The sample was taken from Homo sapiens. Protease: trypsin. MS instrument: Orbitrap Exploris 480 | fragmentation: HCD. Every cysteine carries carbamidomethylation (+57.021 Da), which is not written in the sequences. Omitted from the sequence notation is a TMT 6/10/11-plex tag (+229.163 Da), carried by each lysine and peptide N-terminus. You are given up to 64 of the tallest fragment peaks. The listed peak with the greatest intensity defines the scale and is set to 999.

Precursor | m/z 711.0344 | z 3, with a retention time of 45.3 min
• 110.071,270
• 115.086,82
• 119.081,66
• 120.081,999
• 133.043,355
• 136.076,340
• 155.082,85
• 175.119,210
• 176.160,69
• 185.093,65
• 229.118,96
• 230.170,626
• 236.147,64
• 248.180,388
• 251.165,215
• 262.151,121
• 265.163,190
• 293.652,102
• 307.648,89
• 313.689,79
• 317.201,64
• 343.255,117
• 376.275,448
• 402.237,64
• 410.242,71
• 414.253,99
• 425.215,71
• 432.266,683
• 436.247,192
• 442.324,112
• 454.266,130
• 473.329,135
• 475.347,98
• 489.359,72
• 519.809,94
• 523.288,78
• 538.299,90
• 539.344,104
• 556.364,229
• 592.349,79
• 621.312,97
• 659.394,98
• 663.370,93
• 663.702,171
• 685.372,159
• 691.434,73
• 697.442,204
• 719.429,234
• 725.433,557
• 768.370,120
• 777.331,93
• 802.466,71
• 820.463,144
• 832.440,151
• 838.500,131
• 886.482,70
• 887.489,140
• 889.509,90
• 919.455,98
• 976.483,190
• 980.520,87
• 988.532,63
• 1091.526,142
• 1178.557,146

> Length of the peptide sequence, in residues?
A total of 17 residues.

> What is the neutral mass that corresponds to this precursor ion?
2130.081 Da, obtained as 3 × (m/z − 1.00728).

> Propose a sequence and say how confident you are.
TTPPVLDSDGSFFLYSR (confident)

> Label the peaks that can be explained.
120.081 F immonium, 136.076 Y immonium, 175.119 y1, 230.170 intact tag, 262.151 y2, 414.253 b2-H2O, 425.215 y3, 432.266 b2, 538.299 y4, 685.372 y5, 697.442 a5, 725.433 b5, 832.440 y6, 919.455 y7, 976.483 y8, 1091.526 y9, 1178.557 y10

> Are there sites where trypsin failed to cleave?
Missed sites: 0.

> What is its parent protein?
Immunoglobulin heavy constant gamma 4 (IGHG4, P01861), residues 273 to 289.

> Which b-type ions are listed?
b2 and b5.

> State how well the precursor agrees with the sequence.
theoretical_mz=711.0352; error=-1.1 ppm.